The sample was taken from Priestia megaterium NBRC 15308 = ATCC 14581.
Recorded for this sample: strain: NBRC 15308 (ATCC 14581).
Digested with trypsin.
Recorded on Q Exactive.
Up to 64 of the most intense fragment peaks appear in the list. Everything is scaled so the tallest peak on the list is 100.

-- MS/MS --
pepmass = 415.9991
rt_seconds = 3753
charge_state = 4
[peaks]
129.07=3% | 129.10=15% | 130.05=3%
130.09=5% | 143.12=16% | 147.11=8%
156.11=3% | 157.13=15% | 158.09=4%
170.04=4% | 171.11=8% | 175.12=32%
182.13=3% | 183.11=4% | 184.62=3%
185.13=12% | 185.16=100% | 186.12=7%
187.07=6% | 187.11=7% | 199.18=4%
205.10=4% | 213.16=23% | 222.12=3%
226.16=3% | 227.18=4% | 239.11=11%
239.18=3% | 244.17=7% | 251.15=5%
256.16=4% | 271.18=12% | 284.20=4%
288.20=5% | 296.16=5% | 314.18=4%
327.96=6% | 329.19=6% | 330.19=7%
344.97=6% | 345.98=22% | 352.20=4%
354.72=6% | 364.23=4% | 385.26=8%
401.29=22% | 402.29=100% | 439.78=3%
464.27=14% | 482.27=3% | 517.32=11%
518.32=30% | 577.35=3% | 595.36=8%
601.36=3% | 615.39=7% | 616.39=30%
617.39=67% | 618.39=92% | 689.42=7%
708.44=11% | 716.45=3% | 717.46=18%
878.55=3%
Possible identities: {"GKQVGEALAVLLHTPK": "90%"}
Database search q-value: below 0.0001
Protein: Large ribosomal subunit protein uL22 (rplV, A0A0B6ANF6)
Protein's organism: Priestia megaterium
Precursor neutral mass: 1659.967 Da
Order taken from the database: G1-K2, V4-L8, A9-V10, H13-T14
Fragment annotation:
| m/z | ion |
|---|---|
| 129.10 | y1-H2O |
| 130.09 | y1-NH3 |
| 147.11 | y1 |
| 186.12 | b2 |
| 226.16 | y2-H2O |
| 244.17 | y2 |
| 314.18 | b3 |
| 354.72 | y6^2 |
| 439.78 | y8^2 |
| 482.27 | y4 |
| 577.35 | y5-H2O |
| 595.36 | y5 |
| 708.44 | y6 |
| 878.55 | y8 |